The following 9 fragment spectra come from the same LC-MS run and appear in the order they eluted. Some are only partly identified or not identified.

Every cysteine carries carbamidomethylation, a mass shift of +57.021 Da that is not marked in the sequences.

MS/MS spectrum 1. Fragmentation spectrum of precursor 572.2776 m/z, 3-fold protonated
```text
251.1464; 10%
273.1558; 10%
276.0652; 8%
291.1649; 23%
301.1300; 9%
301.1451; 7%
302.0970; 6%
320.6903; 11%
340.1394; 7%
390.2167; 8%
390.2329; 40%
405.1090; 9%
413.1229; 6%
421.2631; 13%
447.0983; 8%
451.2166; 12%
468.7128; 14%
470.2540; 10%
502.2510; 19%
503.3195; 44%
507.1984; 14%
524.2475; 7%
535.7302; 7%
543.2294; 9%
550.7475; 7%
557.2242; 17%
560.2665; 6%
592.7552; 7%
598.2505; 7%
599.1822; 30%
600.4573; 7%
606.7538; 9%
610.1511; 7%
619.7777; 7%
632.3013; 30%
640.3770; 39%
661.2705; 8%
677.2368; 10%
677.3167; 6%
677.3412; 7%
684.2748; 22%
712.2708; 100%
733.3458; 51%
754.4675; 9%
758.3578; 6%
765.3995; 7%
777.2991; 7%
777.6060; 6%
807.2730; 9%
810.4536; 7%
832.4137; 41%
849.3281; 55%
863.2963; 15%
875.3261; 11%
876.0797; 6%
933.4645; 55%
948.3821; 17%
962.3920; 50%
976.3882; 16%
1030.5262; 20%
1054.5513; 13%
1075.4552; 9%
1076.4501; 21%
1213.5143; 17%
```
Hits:
- VTYHCDEGLHLVGSK: 0.90
Intensity explained: 20%
Cleavages seen: 6 of 14
Fragment annotation: 291.1649 = y3; 390.2329 = y4; 503.3195 = y5; 640.3770 = y6; 320.6903 = y6²⁺; 1054.5513 = y10; 451.2166 = y12³⁺; 661.2705 = b5; 1075.4552 = b9; 606.7538 = b10²⁺; 273.1558 = y3-H2O
Probably co-isolated: IPTVTENVDR, 2+, precursor 572.30. Ions: 632.3013 = y5; 733.3458 = y6; 832.4137 = y7; 933.4645 = y8

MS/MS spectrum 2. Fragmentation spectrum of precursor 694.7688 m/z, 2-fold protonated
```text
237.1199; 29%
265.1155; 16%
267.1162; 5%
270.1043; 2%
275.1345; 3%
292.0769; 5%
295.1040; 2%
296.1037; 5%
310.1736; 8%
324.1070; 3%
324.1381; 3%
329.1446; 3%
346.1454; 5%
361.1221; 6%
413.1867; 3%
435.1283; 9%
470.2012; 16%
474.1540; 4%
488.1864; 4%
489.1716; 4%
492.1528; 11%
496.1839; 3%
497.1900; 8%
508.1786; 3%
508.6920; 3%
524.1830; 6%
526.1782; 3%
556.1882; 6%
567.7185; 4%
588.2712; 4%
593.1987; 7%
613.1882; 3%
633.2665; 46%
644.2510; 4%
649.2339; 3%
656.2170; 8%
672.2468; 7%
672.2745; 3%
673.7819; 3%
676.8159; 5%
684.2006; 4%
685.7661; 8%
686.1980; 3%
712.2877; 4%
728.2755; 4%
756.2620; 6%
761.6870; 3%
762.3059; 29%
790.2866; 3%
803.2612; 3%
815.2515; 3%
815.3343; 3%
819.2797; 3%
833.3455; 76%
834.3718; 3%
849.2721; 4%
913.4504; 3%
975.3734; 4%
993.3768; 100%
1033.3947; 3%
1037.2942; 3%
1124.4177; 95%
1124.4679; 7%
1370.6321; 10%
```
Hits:
- TYMCAEYCYK: 0.99
Intensity explained: 73%
Cleavages seen: 8 of 9
Fragment annotation: 310.1736 = y2; 470.2012 = y3; 633.2665 = y4; 762.3059 = y5; 833.3455 = y6; 993.3768 = y7; 497.1900 = y7²⁺; 1124.4177 = y8; 644.2510 = y9²⁺; 265.1155 = b2; 556.1882 = b4; 756.2620 = b6; 815.3343 = y6-H2O; 975.3734 = y7-H2O; 488.1864 = y7-H2O²⁺; 237.1199 = a2; 685.7661 = p-H2O²⁺; 292.0769 = internal MC; 492.1528 = internal MCAE; 526.1782 = internal YMCA

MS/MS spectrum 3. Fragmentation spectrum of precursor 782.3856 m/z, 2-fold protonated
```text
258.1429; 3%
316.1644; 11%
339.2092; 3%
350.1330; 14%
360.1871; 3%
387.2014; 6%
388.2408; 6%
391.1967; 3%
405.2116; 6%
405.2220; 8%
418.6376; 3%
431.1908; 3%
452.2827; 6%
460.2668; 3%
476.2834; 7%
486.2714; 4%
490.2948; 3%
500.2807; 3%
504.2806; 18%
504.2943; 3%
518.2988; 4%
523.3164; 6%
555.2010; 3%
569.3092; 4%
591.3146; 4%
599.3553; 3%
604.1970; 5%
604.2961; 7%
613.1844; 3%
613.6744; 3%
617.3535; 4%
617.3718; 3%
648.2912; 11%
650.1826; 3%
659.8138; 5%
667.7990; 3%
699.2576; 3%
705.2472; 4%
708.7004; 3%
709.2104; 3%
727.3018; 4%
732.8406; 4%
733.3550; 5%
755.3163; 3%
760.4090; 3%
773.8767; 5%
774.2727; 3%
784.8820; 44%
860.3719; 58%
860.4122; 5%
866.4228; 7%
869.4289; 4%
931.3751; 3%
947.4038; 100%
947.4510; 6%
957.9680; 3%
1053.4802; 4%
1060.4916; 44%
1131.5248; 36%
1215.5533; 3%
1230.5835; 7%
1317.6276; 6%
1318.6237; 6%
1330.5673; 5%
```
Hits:
- VFSVAISPDQEDTR: 0.99
Intensity explained: 59%
Cleavages seen: 9 of 13
Fragment annotation: 391.1967 = y3; 648.2912 = y5; 860.3719 = y7; 947.4038 = y8; 1060.4916 = y9; 1131.5248 = y10; 1230.5835 = y11; 1317.6276 = y12; 732.8406 = y13²⁺; 504.2806 = b5; 617.3718 = b6; 316.1644 = b3-H2O; 486.2714 = b5-H2O; 599.3553 = b6-H2O; 476.2834 = a5; 773.8767 = p-NH3²⁺; 258.1429 = internal SVA; 405.2116 = internal FSVA; 1318.6237 = y12 13C

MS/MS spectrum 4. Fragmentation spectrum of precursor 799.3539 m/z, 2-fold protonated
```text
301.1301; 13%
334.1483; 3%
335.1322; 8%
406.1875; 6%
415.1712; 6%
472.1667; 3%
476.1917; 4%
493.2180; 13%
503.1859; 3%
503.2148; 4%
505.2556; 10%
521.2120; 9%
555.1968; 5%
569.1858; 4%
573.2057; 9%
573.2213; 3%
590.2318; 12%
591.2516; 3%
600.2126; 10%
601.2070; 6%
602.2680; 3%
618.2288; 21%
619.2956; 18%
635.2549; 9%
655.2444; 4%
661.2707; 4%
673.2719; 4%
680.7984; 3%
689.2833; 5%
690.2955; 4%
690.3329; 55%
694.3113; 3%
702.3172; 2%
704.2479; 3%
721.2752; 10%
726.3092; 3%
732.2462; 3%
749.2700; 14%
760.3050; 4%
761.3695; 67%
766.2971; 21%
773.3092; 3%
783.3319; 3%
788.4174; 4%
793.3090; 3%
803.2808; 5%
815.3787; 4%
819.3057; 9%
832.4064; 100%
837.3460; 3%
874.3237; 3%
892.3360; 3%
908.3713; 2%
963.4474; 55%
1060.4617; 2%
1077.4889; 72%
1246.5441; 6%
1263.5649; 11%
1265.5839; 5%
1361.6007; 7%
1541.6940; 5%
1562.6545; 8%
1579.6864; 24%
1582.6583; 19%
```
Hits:
- GYNWNMAAANVACR: 0.99
Intensity explained: 69%
Cleavages seen: 10 of 13
Fragment annotation: 406.1875 = y3; 505.2556 = y4; 619.2956 = y5; 690.3329 = y6; 761.3695 = y7; 832.4064 = y8; 963.4474 = y9; 1077.4889 = y10; 335.1322 = b3; 521.2120 = b4; 635.2549 = b5; 766.2971 = b6; 908.3713 = b8; 1263.5649 = b12; 602.2680 = y5-NH3; 815.3787 = y8-NH3; 1060.4617 = y10-NH3; 680.7984 = y12-NH3²⁺; 618.2288 = b5-NH3; 749.2700 = b6-NH3; 493.2180 = a4; 301.1301 = internal NW; 415.1712 = internal NWN

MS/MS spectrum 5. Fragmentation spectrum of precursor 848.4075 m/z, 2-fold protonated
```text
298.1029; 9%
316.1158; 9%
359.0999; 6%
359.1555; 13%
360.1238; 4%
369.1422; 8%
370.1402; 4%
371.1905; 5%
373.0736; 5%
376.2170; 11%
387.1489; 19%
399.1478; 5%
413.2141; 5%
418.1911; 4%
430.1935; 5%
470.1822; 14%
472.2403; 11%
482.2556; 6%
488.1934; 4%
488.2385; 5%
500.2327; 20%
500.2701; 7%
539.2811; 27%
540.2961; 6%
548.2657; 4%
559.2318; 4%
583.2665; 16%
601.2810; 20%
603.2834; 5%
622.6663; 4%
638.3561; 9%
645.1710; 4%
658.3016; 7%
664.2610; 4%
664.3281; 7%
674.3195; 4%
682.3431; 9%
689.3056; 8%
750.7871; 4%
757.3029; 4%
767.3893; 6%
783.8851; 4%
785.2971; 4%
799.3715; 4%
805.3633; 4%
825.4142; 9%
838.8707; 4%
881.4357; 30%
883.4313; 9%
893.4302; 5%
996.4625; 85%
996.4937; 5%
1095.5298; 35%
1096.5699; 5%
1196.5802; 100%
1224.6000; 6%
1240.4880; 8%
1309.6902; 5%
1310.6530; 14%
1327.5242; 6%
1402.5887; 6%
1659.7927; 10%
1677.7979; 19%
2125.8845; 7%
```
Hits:
- EADAITVDGGEVYTAGK: 0.99
Intensity explained: 63%
Cleavages seen: 11 of 16
Fragment annotation: 376.2170 = y4; 539.2811 = y5; 638.3561 = y6; 767.3893 = y7; 881.4357 = y9; 996.4625 = y10; 1095.5298 = y11; 548.2657 = y11²⁺; 1196.5802 = y12; 783.8851 = y16²⁺; 316.1158 = b3; 387.1489 = b4; 500.2327 = b5; 601.2810 = b6; 298.1029 = b3-H2O; 369.1422 = b4-H2O; 583.2665 = b6-H2O; 682.3431 = b7-H2O; 359.1555 = a4; 472.2403 = a5; 371.1905 = internal ADAI

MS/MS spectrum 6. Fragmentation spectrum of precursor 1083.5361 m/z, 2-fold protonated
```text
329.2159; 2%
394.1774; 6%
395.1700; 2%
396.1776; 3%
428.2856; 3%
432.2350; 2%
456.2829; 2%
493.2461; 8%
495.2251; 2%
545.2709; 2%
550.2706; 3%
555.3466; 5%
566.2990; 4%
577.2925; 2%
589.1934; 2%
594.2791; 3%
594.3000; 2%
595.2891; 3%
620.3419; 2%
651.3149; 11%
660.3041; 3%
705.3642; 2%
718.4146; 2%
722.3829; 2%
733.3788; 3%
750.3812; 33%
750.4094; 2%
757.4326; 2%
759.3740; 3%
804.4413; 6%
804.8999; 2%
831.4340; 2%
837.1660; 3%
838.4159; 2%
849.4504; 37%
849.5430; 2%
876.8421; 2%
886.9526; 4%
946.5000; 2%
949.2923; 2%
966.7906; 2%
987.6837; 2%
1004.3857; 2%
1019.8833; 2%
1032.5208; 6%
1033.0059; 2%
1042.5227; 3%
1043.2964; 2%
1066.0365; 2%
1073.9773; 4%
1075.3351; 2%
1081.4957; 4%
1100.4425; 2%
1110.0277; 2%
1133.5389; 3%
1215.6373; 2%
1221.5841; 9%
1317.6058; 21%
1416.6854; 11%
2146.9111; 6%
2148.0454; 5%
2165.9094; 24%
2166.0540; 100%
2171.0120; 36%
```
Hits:
- MYVVTGVVPSSTWVDQNQR: 0.99
Intensity explained: 59%
Cleavages seen: 11 of 18
Fragment annotation: 545.2709 = y4; 660.3041 = y5; 759.3740 = y6; 1133.5389 = y9; 1317.6058 = y11; 1416.6854 = y12; 886.9526 = y16²⁺; 394.1774 = b3; 493.2461 = b4; 594.3000 = b5; 651.3149 = b6; 750.3812 = b7; 849.4504 = b8; 946.5000 = b9; 831.4340 = b8-H2O; 566.2990 = a5; 722.3829 = a7; 2166.0540 = p

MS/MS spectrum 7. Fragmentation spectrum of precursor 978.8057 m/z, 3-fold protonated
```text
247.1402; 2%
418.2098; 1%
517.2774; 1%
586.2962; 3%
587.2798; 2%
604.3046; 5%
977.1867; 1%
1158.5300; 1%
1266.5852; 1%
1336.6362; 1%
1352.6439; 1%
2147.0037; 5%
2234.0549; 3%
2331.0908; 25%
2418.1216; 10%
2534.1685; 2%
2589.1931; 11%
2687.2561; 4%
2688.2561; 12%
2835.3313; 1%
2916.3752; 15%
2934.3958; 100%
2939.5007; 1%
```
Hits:
- VFVGNSPSPLEFSNNDLHSYVVANDGR: 0.90
Intensity explained: 87%
Cleavages seen: 8 of 26
Fragment annotation: 2147.0037 = y19; 2234.0549 = y20; 2331.0908 = y21; 2418.1216 = y22; 1266.5852 = y23²⁺; 2589.1931 = y24; 2688.2561 = y25; 2835.3313 = y26; 247.1402 = b2; 517.2774 = b5; 604.3046 = b6; 586.2962 = b6-H2O; 587.2798 = b6-NH3; 2934.3958 = p; 418.2098 = internal FVGN

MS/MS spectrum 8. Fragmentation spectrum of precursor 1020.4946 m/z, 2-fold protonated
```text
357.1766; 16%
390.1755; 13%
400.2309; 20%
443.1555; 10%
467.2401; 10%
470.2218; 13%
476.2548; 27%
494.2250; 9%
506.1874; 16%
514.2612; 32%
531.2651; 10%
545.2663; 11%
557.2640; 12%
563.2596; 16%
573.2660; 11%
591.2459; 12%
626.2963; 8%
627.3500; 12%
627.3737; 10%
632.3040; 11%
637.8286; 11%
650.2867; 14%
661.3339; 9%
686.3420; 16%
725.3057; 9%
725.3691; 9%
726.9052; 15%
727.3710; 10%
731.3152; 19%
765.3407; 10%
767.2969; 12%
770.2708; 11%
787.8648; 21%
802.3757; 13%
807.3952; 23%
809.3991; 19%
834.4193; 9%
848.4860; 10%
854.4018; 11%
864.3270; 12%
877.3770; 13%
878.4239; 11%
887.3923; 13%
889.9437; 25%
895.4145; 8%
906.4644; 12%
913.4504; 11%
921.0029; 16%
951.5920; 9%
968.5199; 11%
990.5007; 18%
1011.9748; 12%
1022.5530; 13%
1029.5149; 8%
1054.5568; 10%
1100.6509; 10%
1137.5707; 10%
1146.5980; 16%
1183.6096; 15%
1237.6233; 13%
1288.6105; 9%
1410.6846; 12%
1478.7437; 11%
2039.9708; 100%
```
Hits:
- FDLQNEFGVILNSEMQR: 0.90
Intensity explained: 10%
Cleavages seen: 4 of 16
Fragment annotation: 563.2596 = y4; 650.2867 = y5; 990.5007 = y8; 1146.5980 = y10; 877.3770 = b7-NH3; 1011.9748 = p-NH3²⁺

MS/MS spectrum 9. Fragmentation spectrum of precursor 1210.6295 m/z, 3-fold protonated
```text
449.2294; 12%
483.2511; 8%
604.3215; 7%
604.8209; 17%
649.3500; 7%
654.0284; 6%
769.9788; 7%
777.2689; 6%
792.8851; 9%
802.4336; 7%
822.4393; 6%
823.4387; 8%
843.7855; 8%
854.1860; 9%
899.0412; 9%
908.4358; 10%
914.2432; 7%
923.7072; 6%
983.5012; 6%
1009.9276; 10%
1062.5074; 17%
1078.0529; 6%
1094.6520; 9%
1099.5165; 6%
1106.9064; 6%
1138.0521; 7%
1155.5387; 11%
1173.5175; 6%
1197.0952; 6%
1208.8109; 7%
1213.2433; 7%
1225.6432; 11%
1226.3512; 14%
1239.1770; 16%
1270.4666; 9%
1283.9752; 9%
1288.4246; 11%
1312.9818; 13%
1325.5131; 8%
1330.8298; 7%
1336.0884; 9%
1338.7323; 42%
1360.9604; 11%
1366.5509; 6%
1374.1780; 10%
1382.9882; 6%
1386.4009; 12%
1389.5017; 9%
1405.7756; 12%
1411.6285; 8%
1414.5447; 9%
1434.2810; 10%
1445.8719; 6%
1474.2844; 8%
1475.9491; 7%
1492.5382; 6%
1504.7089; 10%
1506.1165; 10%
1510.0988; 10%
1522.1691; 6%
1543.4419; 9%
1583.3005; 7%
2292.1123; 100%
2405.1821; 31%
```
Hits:
- TPSTPLVGTQATAIPAPTNLDISEVGDTSFTVSWR: 0.55
Fragment annotation: 983.5012 = y8; 1155.5387 = y10; 1062.5074 = y19²⁺; 2292.1123 = y21; 2405.1821 = y22; 1225.6432 = b13; 1338.7323 = b14; 483.2511 = y8-H2O²⁺; 1138.0521 = y21-NH3²⁺

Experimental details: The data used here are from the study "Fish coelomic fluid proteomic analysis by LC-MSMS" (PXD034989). Digestion: trypsin. MS instrument: timsTOF Pro.